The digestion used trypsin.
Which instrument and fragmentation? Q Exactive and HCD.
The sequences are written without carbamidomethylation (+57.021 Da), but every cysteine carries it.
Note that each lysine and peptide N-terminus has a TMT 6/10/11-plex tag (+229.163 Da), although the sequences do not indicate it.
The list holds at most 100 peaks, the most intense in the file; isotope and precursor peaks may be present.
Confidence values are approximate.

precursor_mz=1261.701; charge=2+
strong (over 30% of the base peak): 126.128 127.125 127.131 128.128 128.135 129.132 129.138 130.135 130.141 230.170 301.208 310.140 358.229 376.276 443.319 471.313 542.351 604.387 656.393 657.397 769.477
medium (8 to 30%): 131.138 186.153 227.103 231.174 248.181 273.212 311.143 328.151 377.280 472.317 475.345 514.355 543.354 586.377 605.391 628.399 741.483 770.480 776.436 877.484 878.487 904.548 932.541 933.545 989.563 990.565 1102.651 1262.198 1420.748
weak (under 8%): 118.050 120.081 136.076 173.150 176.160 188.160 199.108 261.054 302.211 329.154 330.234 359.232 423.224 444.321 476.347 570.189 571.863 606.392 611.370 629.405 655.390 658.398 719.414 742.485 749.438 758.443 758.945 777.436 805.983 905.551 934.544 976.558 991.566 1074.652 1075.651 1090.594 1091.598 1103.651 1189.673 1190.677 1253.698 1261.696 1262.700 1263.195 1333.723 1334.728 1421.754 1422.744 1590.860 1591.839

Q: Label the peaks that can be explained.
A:
| m/z | ion |
|---|---|
| 230.170 | whole tag |
| 656.393 | b5 |
| 127.131 | tag reporter |
| 127.125 | tag reporter |
| 376.276 | y1 |
| 471.313 | b3 |
| 358.229 | b2 |
| 126.128 | tag reporter |
| 604.387 | y3 |
| 129.132 | tag reporter |
| 769.477 | b6 |
| 128.135 | tag reporter |
| 128.128 | tag reporter |
| 542.351 | b4 |
| 129.138 | tag reporter |
| 130.135 | tag reporter |
| 130.141 | tag reporter |
| 443.319 | a3 |
| 301.208 | b1 |
| 657.397 | b5 13C |
| 475.345 | y2 |
| 131.138 | tag reporter |
| 989.563 | b8 |
| 932.541 | b7 |
| 741.483 | a6 |
| 273.212 | a1 |
| 770.480 | b6 13C |
| 877.484 | y6 |
| 990.565 | b8 13C |
| 605.391 | y3 13C |
| 776.436 | y5 |
| 472.317 | b3 13C |
| 377.280 | y1 13C |
| 878.487 | y6 13C |
| 933.545 | b7 13C |
| 1262.198 | p²⁺ 13C |
| 543.354 | b4 13C |
| 586.377 | y3-H2O |
| 514.355 | a4 |
| 1420.748 | y12 |
| 1102.651 | b9 |
| 628.399 | a5 |
| 904.548 | a7 |
| 231.174 | whole tag 13C |
| 742.485 | a6 13C |
| 359.232 | b2 13C |
| 1090.594 | y8 |
| 444.321 | a3 13C |
| 330.234 | a2 |
| 476.347 | y2 13C |
| 1262.700 | p²⁺ 13C2 |
| 1189.673 | b10 |
| 1421.754 | y12 13C |
| 1190.677 | b10 13C |
| 719.414 | y4 |
| 658.398 | b5 13C2 |
| 1334.728 | b12 13C |
| 777.436 | y5 13C |
| 1103.651 | b9 13C |
| 976.558 | y7 |
| 1333.723 | b12 |
| 1590.860 | y14 |
| 136.076 | immonium Y |
| 1261.696 | p²⁺ |
| 905.551 | a7 13C |
| 1091.598 | y8 13C |
| 934.544 | b7 13C2 |
| 1263.195 | p²⁺ 13C3 |
| 629.405 | a5 13C |
| 991.566 | b8 13C2 |
| 302.211 | b1 13C |
| 1075.651 | a9 13C |
| 1074.652 | a9 |
| 606.392 | y3 13C2 |

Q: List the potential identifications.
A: AGLANLYGISGSVNVTGDEVK (prob. 0.99)